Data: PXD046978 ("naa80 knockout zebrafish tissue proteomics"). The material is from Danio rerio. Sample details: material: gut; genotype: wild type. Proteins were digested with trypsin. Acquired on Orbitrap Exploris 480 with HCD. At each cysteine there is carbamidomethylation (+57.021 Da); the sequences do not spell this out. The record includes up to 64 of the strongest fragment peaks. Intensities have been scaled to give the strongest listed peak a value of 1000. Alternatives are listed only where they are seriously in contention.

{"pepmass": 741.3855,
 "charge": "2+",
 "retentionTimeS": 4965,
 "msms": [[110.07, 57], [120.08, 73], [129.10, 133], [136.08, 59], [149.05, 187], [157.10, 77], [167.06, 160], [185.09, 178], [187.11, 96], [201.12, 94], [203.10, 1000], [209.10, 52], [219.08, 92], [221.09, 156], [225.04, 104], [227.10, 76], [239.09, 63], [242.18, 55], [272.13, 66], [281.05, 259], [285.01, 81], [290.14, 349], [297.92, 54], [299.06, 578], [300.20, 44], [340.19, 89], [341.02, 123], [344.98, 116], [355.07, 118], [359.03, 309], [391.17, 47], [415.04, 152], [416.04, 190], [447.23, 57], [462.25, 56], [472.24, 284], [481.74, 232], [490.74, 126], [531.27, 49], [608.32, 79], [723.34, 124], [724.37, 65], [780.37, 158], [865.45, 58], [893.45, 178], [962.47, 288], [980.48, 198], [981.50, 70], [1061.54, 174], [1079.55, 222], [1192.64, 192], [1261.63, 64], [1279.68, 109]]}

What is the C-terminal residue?
The residue is serine (S).

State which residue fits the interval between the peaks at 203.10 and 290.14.
The interval measures 87.04 and matches serine (S), residue mass 87.03.

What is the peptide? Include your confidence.
- HAASIGADGISVISPS | 0.99

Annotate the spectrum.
[(203.10, "y2"), (290.14, "y3"), (209.10, "b2"), (608.32, "b7"), (723.34, "b8"), (780.37, "b9"), (893.45, "b10"), (447.23, "b10^2"), (980.48, "b11"), (490.74, "b11^2"), (1079.55, "b12"), (1192.64, "b13"), (1279.68, "b14"), (185.09, "y2-18"), (272.13, "y3-18"), (462.25, "b5-18"), (962.47, "b11-18"), (481.74, "b11-18^2"), (1061.54, "b12-18"), (531.27, "b12-18^2"), (865.45, "a10"), (187.11, "int SV"), (201.12, "int SI"), (300.20, "int ISV"), (110.07, "imm H")]

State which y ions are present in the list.
y2 and y3.

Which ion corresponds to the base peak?
m/z 203.10: y2, the last 2 residues (PS), charge 1+.

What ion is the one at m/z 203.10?
The signal at m/z 203.10 corresponds to y2, namely the last 2 residues (PS), charge 1+.